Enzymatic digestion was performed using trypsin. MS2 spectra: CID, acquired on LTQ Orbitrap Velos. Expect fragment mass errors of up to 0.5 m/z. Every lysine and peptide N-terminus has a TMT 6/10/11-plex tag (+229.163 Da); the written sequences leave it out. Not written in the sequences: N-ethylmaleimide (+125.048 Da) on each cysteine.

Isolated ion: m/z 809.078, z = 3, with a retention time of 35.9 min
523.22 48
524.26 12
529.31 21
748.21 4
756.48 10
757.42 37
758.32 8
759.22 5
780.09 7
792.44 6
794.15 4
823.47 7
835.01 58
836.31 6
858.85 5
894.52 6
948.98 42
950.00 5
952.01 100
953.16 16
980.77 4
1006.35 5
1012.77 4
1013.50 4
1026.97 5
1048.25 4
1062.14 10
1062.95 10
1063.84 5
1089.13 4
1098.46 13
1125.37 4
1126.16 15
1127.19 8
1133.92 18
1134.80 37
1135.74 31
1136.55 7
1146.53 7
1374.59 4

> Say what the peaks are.
y4	523.22
y4 M+1	524.26
b3	529.31
b5	757.42
b5 M+1	758.32
b10++	823.47
y12++	835.01
b11++	858.85
b12++	894.52
y14++	948.98
b13++	952.01
b14++	980.77
y15++	1006.35
b15++	1062.14
b16++	1126.16

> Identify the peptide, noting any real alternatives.
ALDLDSSCKEAADGYQR
Chance of being right: 99%

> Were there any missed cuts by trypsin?
1 skipped, after K9.

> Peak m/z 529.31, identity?
The peak at m/z 529.31 is assigned to b3, which represents the first 3 residues (ALD), charge 1+.

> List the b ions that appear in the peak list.
b3, b5, b10, b11, b12, b13, b14, b15 and b16.